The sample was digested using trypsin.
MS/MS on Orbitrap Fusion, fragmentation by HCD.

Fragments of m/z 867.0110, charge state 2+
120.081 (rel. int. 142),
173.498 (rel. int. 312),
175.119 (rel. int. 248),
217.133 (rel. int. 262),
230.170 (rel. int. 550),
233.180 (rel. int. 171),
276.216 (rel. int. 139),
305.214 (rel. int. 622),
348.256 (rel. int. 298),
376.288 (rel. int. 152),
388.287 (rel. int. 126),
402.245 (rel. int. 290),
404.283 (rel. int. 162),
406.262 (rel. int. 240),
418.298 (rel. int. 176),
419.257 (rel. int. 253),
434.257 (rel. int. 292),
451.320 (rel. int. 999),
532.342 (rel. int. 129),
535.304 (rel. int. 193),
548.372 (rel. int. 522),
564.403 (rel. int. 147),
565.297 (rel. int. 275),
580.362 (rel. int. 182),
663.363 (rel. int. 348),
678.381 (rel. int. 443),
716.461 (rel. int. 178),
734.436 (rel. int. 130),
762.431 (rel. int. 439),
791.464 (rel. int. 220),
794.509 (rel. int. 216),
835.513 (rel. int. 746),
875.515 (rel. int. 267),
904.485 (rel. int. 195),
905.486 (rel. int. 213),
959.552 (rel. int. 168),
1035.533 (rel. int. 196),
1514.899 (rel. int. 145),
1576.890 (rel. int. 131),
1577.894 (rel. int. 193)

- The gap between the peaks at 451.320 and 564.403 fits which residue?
  The gap amounts to 113.083; the matching residue is leucine or isoleucine (L/I) at residue mass 113.084.

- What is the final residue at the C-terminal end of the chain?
  K = lysine.

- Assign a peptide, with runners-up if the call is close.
  [+304.2071]-TEQVIM[+15.9949]FLK[+304.2071] (99%)

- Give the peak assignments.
  451.320: y(1) +K[+304.2071]; 564.403: y(2) +L; 406.262: b(1) +[+304.2071]-T; 535.304: b(2) +E; 663.363: b(3) +Q; 762.431: b(4) +V; 875.515: b(5) +I; 794.509: y(4)-CH4SO; 734.436: a(4); 120.081: imm. F; 305.214: whole tag

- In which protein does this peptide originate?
  Protein phosphatase 6, regulatory subunit 2 (Ppp6r2, A0A0G2JV49), residues 136 to 144.